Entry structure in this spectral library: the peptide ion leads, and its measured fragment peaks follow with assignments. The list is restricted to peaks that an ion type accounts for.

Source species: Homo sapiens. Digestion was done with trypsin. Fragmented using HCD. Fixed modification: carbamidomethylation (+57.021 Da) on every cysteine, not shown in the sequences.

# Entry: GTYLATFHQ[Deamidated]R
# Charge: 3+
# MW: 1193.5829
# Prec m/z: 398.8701
M/Z	Int.	label
110.073	181	imm. H
120.083	179	imm. F
131.083	189	a2
136.077	999	imm. Y
157.135	75	int. LA-CO
158.093	43	y1-NH3
159.079	57	b2
175.121	237	y1
185.130	54	int. LA
221.115	89	y3^2
249.162	409	int. YL-CO
277.155	54	int. YL
294.651	202	y4^2
304.165	85	y2
345.174	98	y5^2
371.685	61	y6-H2O^2
380.690	364	y6^2
437.233	64	y7^2
441.224	228	y3
588.295	167	y4
689.336	301	y5
760.378	679	y6
//
Estimated probability: 0.99